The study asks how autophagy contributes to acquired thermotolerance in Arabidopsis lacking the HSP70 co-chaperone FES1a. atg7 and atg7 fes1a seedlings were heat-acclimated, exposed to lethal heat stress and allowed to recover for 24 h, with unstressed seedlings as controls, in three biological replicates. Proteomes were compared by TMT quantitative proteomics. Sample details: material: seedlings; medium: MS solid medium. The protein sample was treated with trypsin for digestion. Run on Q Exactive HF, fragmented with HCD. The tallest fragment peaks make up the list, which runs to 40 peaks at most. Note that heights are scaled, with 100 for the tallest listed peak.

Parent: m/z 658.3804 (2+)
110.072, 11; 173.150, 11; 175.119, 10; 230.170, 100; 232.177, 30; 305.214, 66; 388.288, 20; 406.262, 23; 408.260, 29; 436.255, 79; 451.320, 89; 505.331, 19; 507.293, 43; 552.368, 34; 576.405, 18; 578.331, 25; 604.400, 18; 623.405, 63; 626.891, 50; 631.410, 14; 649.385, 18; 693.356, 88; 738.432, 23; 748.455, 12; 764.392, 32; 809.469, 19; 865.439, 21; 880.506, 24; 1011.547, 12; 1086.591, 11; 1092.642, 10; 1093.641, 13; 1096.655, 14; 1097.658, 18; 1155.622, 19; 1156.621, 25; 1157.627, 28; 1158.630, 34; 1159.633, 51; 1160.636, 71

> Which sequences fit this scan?
1) (+304.21)-MAADATK(+304.21): 0.99

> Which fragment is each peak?
tag ion (305.214) | a1 (408.260) | b1 (436.255) | y1 (451.320) | b2 (507.293) | y2 (552.368) | b3 (578.331) | y3 (623.405) | b4 (693.356) | y4 (738.432) | b5 (764.392) | y5 (809.469) | b6 (865.439) | y6 (880.506)

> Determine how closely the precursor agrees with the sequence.
The calculated m/z comes out at 658.3804, for an error of 0.0 ppm.